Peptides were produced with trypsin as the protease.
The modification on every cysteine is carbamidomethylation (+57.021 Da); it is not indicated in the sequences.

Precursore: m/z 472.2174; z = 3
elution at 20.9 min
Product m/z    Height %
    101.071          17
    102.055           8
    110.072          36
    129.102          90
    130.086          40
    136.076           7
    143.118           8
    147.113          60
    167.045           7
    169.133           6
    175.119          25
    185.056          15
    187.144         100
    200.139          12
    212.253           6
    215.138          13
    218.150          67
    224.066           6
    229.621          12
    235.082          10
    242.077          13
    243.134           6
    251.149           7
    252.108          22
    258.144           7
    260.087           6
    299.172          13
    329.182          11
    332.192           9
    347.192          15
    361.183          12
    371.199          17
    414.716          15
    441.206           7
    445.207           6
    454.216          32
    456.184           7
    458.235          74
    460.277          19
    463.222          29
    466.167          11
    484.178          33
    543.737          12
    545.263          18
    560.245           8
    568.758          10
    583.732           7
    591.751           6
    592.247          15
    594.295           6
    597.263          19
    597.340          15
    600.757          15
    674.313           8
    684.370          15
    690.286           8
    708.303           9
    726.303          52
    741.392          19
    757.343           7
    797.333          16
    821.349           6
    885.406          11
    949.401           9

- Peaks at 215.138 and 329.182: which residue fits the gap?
  The spacing comes out at 114.044. That corresponds to asparagine (N), residue mass 114.043.

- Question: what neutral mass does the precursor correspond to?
  The neutral mass is 1413.630 Da, from (m/z − 1.00728) × 3.

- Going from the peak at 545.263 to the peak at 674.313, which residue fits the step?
  Measured gap 129.050 versus residue mass 129.043: a match to glutamate (E).

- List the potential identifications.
  TINHQM(+15.99)ESPGER
Chance of being right: 0.99
Other contenders: none close

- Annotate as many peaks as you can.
  175.119 y1, 361.183 y3, 458.235 y4, 229.621 y4^2+, 545.263 y5, 674.313 y6, 821.349 y7, 949.401 y8, 543.737 y9^2+, 600.757 y10^2+, 215.138 b2, 329.182 b3, 594.295 b5, 441.206 y4-NH3, 757.343 y7-CH4SO, 885.406 y8-CH4SO, 568.758 y10-CH4SO^2+, 591.751 y10-H2O^2+, 592.247 y10-NH3^2+, 187.144 a2, 101.071 imm. Q, 102.055 imm. E, 110.072 imm. H

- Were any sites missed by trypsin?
  None present.

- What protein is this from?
  LIM and calponin homology domains-containing protein 1 (Limch1, Q3UH68), residues 966 to 977.